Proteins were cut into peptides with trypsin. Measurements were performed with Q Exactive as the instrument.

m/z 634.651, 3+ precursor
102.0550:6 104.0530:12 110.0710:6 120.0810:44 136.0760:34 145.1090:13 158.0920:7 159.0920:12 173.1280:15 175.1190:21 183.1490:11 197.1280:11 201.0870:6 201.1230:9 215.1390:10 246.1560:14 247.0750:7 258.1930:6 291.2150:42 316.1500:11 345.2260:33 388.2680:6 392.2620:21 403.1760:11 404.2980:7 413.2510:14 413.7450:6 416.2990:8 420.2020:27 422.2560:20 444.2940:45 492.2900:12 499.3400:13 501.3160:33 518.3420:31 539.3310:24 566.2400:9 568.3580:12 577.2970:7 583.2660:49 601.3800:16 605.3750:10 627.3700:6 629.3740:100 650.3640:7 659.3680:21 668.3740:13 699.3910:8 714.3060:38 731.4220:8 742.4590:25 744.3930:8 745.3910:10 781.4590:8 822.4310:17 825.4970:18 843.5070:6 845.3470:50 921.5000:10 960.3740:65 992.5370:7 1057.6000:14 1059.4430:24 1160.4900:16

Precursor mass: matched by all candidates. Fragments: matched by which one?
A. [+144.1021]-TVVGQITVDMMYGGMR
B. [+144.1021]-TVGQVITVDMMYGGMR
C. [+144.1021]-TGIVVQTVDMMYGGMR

A

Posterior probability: 0.99
Peaks accounted for:
- 175.1190: y(1)
- 420.2020: y(4)
- 583.2660: y(5)
- 714.3060: y(6)
- 845.3470: y(7)
- 960.3740: y(8)
- 1059.4430: y(9)
- 1160.4900: y(10)
- 246.1560: b(1)
- 345.2260: b(2)
- 444.2940: b(3)
- 501.3160: b(4)
- 629.3740: b(5)
- 742.4590: b(6)
- 843.5070: b(7)
- 1057.6000: b(9)
- 158.0920: y(1)-NH3
- 403.1760: y(4)-NH3
- 566.2400: y(5)-NH3
- 825.4970: b(7)-H2O
- 416.2990: a(3)
- 601.3800: a(5)
- 173.1280: int TV-CO
- 197.1280: int IT-H2O
- 201.1230: int TV
- 215.1390: int IT
- 247.0750: int DM
- 316.1500: int TVD
- 104.0530: imm M
- 136.0760: imm Y
- 145.1090: tag ion